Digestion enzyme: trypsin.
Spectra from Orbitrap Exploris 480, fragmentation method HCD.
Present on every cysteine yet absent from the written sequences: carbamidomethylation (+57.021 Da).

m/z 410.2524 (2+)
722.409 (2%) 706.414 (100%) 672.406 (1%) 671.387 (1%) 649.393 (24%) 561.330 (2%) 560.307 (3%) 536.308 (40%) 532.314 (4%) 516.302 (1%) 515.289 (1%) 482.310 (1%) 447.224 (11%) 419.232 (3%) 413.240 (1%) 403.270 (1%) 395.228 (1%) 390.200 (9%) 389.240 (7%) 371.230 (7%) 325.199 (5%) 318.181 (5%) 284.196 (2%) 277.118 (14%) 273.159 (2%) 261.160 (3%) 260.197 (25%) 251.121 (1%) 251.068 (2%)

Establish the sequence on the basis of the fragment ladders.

Precursor m/z 410.2524 at 2+ works out to 818.490 Da neutral mass.

y ladder as read from the C-terminus, with water plus a proton (19.018) as the base:
y2 260.197: +241.179 = a gap, perhaps K + L/I
y3 389.240: +129.043 = E
y4 536.308: +147.068 = F
y5 649.393: +113.085 = L/I
y6 706.414: +57.021 = G
MH+ minus the last y ion: 113.08 = L/I

b series, read from the N-terminus, beginning at a proton (1.007):
b ion 284.196: +283.189 = an unread stretch
b ion 560.307: +276.111 = a gap, perhaps E + F
From the last b ion to the whole peptide (MH+ - H2O): 241.18 = a gap, perhaps K + L/I

The steps fix LGLFE{241.179}, where a mass stands for residues that they leave open. Any L could be I.

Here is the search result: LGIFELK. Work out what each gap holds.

- LK: calculated 241.179, observed 241.179
The peptide's calculated mass is 818.490 Da.

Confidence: high
Peak identities: y2 (260.197) | internal IF (261.160) | internal FE (277.118) | b3 (284.196) | internal GIF (318.181) | y5^2+ (325.199) | y3-H2O (371.230) | y3 (389.240) | internal IFE (390.200) | internal GIFE (447.224) | a5 (532.314) | y4 (536.308) | b5 (560.307) | y5 (649.393) | y6 (706.414)